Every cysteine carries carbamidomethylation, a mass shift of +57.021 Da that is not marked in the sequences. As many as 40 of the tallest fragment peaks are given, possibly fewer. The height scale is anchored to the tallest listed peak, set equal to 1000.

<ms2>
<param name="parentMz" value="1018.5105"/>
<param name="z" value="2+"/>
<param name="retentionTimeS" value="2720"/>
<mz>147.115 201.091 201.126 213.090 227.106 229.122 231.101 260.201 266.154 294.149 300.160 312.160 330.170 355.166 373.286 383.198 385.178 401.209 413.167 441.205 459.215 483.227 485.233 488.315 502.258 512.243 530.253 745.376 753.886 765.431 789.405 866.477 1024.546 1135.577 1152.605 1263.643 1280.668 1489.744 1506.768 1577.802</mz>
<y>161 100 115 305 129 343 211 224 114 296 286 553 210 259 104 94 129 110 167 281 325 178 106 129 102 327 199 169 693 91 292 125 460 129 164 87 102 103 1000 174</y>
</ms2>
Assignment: ETVEAPEQQGTTNYDILK (prob. 99%)
PTMs: none | Precursor mass error: +15.6 ppm | Intensity explained: 90% | From protein: Cell division protein (gpsB, A0A1D2KLB5) | Protein's organism: Brochothrix thermosphacta | Measured neutral mass: 2035.006 Da
Fragment matches:
147.115 → y1+
201.091 → int. EA
201.126 → int. TV
213.090 → b2-H2O+
227.106 → int. PE
229.122 → int. VE
231.101 → b2+
260.201 → y2+
300.160 → int. VEA
312.160 → b3-H2O+
330.170 → b3+
355.166 → int. PEQ
373.286 → y3+
401.209 → int. TVEA
441.205 → b4-H2O+
459.215 → b4+
483.227 → int. PEQQ
488.315 → y4+
502.258 → a5+
512.243 → b5-H2O+
530.253 → b5+
745.376 → y13-NH3++
753.886 → y13++
765.431 → y6+
789.405 → y14++
866.477 → y7+
1024.546 → y9+
1135.577 → y10-NH3+
1152.605 → y10+
1263.643 → y11-NH3+
1280.668 → y11+
1489.744 → y13-NH3+
1506.768 → y13+
1577.802 → y14+

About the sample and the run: Conditions of this sample: material: bacterial cells; medium: meat simulation medium; time: exponential growth phase. Digestion enzyme: trypsin. Mass spectrometer Q Exactive HF-X, fragmentation HCD.